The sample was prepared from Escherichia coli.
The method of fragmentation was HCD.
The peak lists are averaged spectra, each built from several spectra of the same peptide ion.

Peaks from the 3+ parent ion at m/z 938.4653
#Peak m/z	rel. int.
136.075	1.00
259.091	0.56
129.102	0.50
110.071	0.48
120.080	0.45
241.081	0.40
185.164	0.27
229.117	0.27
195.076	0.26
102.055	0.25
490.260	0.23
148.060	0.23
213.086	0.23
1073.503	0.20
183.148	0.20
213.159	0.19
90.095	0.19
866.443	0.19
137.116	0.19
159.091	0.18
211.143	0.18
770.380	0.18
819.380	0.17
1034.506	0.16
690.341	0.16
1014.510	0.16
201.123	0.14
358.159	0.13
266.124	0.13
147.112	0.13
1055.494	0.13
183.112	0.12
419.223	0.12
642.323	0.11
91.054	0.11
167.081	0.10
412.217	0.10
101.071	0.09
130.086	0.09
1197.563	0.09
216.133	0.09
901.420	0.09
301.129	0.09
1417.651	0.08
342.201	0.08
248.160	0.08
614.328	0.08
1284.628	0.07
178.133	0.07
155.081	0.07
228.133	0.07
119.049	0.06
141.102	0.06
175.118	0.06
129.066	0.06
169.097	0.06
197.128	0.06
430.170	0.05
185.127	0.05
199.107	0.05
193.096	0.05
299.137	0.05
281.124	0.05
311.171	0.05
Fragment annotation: 136.075: imm Y, 129.102: y1-H2O+, 110.071: imm H, 185.164: a2+, 102.055: imm E, 490.260: y5+, 1073.503: b9+, 213.159: b2+, 770.380: b6+, 819.380: y8+, 1034.506: y10+, 690.341: y7+, 147.112: y1+, 1055.494: b9-H2O+, 419.223: y4+, 642.323: b5+, 101.071: imm Q, 130.086: y1-NH3+, 1197.563: y11+, 901.420: b7+, 1417.651: y13+, 342.201: b3+, 248.160: y2+, 614.328: a5+, 430.170: int EYH
Suggested sequence: LVEYHQMTAPLIGYYSKEAEAGNTK
How sure: 0.99
Competing matches: nothing close
Modifications: none
Chemical formula: C126H193N31O40S
Calculated mass: 2812.3742 Da
Bond coverage: 15 of 24
Protein: Adenylate kinase (adk, P69441)
Residues: 168-192
Species: Escherichia coli
Residues whose order the peaks leave open: L1-V2, Y4-H5, T8-A9, P10-I12, G13-Y14, S16-K17, A19-E20, G22-N23